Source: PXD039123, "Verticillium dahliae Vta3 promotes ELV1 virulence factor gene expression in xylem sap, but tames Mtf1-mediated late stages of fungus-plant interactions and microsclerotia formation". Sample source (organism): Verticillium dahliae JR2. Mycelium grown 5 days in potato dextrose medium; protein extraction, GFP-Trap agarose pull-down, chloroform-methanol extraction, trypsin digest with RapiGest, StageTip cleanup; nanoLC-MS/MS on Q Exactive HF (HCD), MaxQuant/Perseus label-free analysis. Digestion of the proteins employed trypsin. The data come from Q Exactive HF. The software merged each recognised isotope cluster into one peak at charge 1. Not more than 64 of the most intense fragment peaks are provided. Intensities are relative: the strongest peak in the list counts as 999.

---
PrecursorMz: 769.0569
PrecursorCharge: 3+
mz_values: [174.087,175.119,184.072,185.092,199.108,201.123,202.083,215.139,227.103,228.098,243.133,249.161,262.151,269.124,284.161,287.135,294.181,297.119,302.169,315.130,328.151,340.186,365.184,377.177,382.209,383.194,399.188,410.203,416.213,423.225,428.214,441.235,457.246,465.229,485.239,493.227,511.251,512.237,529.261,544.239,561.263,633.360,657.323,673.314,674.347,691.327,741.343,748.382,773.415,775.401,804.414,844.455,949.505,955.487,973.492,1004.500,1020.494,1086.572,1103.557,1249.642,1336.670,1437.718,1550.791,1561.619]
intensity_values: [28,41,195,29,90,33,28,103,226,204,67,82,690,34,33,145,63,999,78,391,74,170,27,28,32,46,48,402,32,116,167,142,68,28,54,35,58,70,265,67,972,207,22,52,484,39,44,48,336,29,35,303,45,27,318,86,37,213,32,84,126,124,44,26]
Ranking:
1) [+42.0106]-ANSLTPELTSYLEAVLPSDSR	high
Formula: C100H161N25O37; Mass error: +0.2 ppm; Intensity explained: 86%; Bonds covered: 16 of 20; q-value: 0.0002; From protein: Sedoheptulose-1,7-bisphosphatase (BJF96_g708, A0A444S0G8); Protein positions: 2-22; Organism: Verticillium dahliae; Order not shown by the fragments: A1-N2, P6-L8, P17-S18
Fragment assignments:
internal NS-28	174.087
y1	175.119
internal NS-18	184.072
internal PS	185.092
internal TP	199.108
internal SL	201.123
internal NS	202.083
internal LT	215.139
internal PE	227.103
b2	228.098
internal EL	243.133
y2	262.151
internal SLT-18	284.161
a3	287.135
b3-18	297.119
internal SLT	302.169
b3	315.130
internal TPE	328.151
internal PEL	340.186
y3	377.177
b4-18	410.203
internal NSLT	416.213
b4	428.214
internal LTPE	441.235
internal SYLE	493.227
b5-18	511.251
b5-17	512.237
b5	529.261
y5-17	544.239
y5	561.263
y6-17	657.323
y6	674.347
internal PELTSY	691.327
y7	773.415
y8	844.455
y9-18	955.487
y9	973.492
y10	1086.572
y11	1249.642
y12	1336.670
y13	1437.718